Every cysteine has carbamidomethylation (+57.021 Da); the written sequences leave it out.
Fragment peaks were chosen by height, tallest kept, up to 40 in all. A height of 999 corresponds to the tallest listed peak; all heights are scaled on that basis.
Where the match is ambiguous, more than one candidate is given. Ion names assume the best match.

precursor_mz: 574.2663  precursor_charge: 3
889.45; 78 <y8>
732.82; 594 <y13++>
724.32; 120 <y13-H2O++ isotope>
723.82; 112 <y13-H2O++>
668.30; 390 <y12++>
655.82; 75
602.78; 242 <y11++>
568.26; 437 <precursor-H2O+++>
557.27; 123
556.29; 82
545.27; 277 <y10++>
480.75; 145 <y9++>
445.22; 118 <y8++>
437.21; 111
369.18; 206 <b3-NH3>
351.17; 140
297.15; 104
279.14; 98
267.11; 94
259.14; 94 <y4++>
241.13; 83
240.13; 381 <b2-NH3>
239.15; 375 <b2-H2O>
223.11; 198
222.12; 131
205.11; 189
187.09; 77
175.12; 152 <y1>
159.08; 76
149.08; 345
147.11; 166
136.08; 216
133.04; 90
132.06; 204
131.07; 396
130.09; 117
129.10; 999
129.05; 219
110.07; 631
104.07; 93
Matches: {"QKEMDEAATAEERGR": "99%"}
Modifications: none
Monoisotopic mass: 1719.7846 Da
Intensity explained: 42%
Bond coverage: 8 of 14
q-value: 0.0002
Organism: Mus musculus
Precursor neutral mass: 1719.777 Da
Stretches of unproven order: Q1-K2, A8-E11, E12-G14

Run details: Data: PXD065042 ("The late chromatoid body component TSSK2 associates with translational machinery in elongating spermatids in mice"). organism=Mus musculus. Sample details: strain: C57BL/6; material: testis lysate; treatment: anti-TSSK2 immunoprecipitation; extract: co-immunoprecipitation on Protein G beads. Proteolysis: trypsin. Mass spectrometer: Q Exactive HF. Fragmentation method: HCD.